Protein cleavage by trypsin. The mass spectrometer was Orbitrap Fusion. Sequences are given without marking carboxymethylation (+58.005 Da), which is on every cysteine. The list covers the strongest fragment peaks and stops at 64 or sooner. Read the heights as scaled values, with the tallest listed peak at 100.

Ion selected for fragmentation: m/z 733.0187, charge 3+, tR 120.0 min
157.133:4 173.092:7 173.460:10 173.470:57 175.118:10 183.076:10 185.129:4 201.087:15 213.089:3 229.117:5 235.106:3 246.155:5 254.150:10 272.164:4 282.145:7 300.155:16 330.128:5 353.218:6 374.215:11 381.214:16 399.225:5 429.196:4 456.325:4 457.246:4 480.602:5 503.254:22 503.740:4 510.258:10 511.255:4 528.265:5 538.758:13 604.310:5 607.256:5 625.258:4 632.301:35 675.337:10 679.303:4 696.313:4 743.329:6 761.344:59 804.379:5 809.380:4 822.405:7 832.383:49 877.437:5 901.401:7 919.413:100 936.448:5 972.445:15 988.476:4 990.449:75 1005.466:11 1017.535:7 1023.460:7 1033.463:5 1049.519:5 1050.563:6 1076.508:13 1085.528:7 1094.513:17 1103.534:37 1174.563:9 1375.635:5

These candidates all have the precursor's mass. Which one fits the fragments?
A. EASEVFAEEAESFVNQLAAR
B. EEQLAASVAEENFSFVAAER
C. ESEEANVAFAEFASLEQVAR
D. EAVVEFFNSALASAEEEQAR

D, peptide EAVVEFFNSALASAEEEQAR.

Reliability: confident
Annotation:
157.133,AL-CO internal
173.092,a2
175.118,y1
183.076,b2-H2O
185.129,AL internal
201.087,b2
229.117,VE internal
246.155,y2
272.164,a3
282.145,b3-H2O
300.155,b3
330.128,AEE internal
374.215,y3
381.214,b4-H2O
399.225,b4
503.254,y4
510.258,b5-H2O
528.265,b5
632.301,y5
675.337,b6
743.329,y6-H2O
761.344,y6
822.405,b7
832.383,y7
901.401,y8-H2O
919.413,y8
936.448,b8
972.445,y9-H2O
990.449,y9
1005.466,b9-H2O
1076.508,b10-H2O
1085.528,y10-H2O
1094.513,b10
1103.534,y10
1174.563,y11
1375.635,y13